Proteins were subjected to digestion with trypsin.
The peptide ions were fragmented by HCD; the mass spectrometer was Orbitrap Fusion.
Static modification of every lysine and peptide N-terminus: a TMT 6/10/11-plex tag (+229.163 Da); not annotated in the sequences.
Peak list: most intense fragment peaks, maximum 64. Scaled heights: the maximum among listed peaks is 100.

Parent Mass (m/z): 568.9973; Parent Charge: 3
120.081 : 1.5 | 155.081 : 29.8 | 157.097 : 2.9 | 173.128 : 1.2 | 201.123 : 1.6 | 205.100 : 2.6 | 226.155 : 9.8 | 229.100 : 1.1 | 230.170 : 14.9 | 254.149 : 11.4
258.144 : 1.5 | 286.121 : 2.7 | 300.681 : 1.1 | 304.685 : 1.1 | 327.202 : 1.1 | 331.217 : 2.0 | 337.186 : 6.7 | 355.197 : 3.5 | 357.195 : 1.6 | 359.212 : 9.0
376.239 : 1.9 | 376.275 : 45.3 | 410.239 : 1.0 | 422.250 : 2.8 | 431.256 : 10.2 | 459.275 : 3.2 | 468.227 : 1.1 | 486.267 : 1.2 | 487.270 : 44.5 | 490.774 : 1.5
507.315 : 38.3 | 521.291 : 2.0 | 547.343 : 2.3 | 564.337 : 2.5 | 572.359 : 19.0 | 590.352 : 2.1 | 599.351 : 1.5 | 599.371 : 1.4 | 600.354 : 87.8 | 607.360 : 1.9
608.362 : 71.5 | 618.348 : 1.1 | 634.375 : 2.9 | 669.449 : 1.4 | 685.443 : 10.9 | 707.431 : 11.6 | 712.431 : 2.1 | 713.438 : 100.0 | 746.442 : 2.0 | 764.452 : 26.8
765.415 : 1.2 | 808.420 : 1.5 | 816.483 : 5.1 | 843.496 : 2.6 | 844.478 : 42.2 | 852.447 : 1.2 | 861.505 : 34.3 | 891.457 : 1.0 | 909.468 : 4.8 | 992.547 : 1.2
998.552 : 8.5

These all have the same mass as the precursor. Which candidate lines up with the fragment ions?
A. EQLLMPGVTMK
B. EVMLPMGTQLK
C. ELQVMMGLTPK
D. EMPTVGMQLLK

Candidate A. Matched b and y ions: 15 for A, 2 for B, 3 for C and 3 for D.

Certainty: high
What each peak is: int(PG) (155.081); int(GV) (157.097); int(VT-CO) (173.128); int(VT) (201.123); int(MP) (229.100); intact tag (230.170); int(PGV) (254.149); int(GVT) (258.144); int(MPG) (286.121); y3²⁺ (304.685); a1 (331.217); int(PGVT) (355.197); b1 (359.212); y1 (376.275); y6-H2O²⁺ (422.250); y6²⁺ (431.256); a2 (459.275); b2 (487.270); y2 (507.315); a3 (572.359); y3-H2O (590.352); b3 (600.354); y3 (608.362); a4 (685.443); y4 (707.431); b4 (713.438); y5-H2O (746.442); y5 (764.452); a5 (816.483); y6-H2O (843.496); b5 (844.478); y6 (861.505); y7 (992.547); b7 (998.552)